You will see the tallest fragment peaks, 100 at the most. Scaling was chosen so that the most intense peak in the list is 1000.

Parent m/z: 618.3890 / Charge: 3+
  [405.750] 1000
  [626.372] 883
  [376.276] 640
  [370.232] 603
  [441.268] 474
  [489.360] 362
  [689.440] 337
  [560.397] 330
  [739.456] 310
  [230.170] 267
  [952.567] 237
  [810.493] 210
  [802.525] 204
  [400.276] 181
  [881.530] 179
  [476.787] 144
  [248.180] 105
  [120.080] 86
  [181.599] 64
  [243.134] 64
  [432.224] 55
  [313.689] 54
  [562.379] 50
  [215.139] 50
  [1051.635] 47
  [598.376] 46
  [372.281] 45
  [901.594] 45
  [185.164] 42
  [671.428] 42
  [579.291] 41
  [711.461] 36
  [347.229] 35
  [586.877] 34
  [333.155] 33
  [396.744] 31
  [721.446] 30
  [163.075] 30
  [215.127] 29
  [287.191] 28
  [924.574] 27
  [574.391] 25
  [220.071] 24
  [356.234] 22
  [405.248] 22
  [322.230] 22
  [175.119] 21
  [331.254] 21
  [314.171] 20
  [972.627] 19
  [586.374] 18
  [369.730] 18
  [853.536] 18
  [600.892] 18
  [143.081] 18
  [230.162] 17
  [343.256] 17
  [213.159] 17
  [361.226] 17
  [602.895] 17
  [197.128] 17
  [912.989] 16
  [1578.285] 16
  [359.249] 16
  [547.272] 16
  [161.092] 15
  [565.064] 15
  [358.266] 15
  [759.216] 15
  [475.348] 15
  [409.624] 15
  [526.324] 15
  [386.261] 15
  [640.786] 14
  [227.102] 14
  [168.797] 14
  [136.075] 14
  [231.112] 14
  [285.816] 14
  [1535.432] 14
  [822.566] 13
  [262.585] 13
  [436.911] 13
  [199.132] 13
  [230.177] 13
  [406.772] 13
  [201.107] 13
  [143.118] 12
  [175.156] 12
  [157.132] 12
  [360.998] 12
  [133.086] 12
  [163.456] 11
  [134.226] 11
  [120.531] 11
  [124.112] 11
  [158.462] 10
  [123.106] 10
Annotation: 376.28 -> y1 +K[+229.1629] | 489.36 -> y2 +L | 560.40 -> y3 +A | 689.44 -> y4 +E | 802.53 -> y5 +L | 901.59 -> y6 +V | 972.63 -> y7 +A | 287.19 -> b1 +[+229.1629]-G | 400.28 -> b2 +L | 626.37 -> b4 +PE | 739.46 -> b5 +I | 810.49 -> b6 +A | 881.53 -> b7 +A | 952.57 -> b8 +A | 1051.64 -> b9 +V | 358.27 -> y1-H2O | 359.25 -> y1-NH3 | 671.43 -> y4-H2O | 721.45 -> b5-H2O | 372.28 -> a2 | 598.38 -> a4 | 711.46 -> a5 | 853.54 -> a7 | 924.57 -> a8 | 143.08 -> internal AA | 185.16 -> internal VL-CO | 213.16 -> internal VL | 215.14 -> internal EI-CO | 227.10 -> internal PE | 243.13 -> internal EI | 314.17 -> internal EIA | 230.17 -> cleaved tag
Hits:
- [+229.1629]-GLPEIAAAVLEALK[+229.1629] 0.99
PTMs: a TMT 6/10/11-plex tag on the N-terminus and a TMT 6/10/11-plex tag on K14
Calculated monoisotopic mass: 1852.1439 Da
Precursor error: +0.7 ppm
Explained intensity: 57%
Species: Rattus norvegicus
Order not shown by the fragments: P3-E4

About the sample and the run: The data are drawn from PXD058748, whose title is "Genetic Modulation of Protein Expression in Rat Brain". The sample was sourced from Rattus norvegicus. Experimental condition: material: whole brain. Digestion was done with trypsin. The measurements used Orbitrap Fusion as the mass spectrometer and HCD for fragmentation.